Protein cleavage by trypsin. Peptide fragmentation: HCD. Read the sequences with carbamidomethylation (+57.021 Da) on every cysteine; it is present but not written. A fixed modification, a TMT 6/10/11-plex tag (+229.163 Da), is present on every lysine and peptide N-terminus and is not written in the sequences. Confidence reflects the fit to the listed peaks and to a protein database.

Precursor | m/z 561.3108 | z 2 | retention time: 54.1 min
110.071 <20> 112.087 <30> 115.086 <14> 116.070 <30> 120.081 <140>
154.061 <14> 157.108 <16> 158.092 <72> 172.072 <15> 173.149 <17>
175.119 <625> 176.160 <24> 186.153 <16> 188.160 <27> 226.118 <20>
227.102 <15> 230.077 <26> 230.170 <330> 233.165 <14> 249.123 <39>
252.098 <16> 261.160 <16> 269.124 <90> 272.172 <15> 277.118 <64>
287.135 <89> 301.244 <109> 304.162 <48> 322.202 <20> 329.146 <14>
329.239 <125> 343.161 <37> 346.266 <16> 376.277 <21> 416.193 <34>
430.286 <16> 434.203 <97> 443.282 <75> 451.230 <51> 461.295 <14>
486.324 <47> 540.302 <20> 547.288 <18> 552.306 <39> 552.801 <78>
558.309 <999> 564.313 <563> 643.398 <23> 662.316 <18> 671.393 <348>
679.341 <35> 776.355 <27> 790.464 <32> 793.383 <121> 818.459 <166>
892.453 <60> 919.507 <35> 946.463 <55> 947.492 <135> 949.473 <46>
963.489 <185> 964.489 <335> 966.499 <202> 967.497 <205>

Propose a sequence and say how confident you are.
VNDIFER
Match probability: 0.99

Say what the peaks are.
{"175.12": "y1", "304.16": "y2", "451.23": "y3", "564.31": "y4", "679.34": "y5", "793.38": "y6", "329.24": "b1", "443.28": "b2", "558.31": "b3", "671.39": "b4", "818.46": "b5", "157.11": "y1-H2O", "158.09": "y1-NH3", "287.14": "y2-NH3", "434.20": "y3-NH3", "547.29": "y4-NH3", "662.32": "y5-NH3", "776.36": "y6-NH3", "540.30": "b3-H2O", "301.24": "a1", "643.40": "a4", "790.46": "a5", "552.31": "precursor-H2O^2+", "552.80": "precursor-NH3^2+", "230.08": "ND internal", "233.17": "IF-CO internal", "249.12": "FE-CO internal", "261.16": "IF internal", "277.12": "FE internal", "343.16": "NDI internal", "112.09": "R-NH3 immonium", "120.08": "F immonium", "230.17": "intact tag"}

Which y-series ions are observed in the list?
y1, y2, y3, y4, y5 and y6.